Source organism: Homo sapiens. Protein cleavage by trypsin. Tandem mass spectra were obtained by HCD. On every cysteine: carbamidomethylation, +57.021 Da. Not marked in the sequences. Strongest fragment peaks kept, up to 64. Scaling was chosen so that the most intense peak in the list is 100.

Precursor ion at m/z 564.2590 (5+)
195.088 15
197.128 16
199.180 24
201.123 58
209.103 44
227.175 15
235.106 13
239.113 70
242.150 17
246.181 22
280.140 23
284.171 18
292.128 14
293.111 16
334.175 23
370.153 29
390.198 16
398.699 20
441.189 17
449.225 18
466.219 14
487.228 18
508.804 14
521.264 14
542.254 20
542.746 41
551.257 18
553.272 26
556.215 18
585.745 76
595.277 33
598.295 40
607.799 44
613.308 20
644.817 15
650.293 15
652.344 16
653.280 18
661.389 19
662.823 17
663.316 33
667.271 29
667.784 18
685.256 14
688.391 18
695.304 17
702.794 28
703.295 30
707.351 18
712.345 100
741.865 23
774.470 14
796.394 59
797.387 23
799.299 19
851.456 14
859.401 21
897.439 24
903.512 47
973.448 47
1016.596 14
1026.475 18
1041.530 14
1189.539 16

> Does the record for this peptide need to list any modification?
Modifications to report: none.

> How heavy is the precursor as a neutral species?
A neutral mass of 2816.259 Da follows from (m/z − 1.00728) × 5.

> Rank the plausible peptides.
THMADENKNEYAAQLQNFNGEQHK (near certain)

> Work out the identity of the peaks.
[(284.171, "y2"), (598.295, "y5"), (712.345, "y6"), (859.401, "y7"), (973.448, "y8"), (487.228, "y8^2"), (551.257, "y9^2"), (607.799, "y10^2"), (707.351, "y12^2"), (239.113, "b2"), (370.153, "b3"), (441.189, "b4"), (556.215, "b5"), (685.256, "b6"), (799.299, "b7"), (585.745, "b10^2"), (667.271, "b11^2"), (702.794, "b12^2"), (695.304, "y6-NH3"), (542.254, "y9-H2O^2"), (542.746, "y9-NH3^2"), (662.823, "y11-H2O^2"), (663.316, "y11-NH3^2"), (235.106, "int(YA)"), (242.150, "int(QL)"), (293.111, "int(EY)"), (703.295, "b12^2 13C")]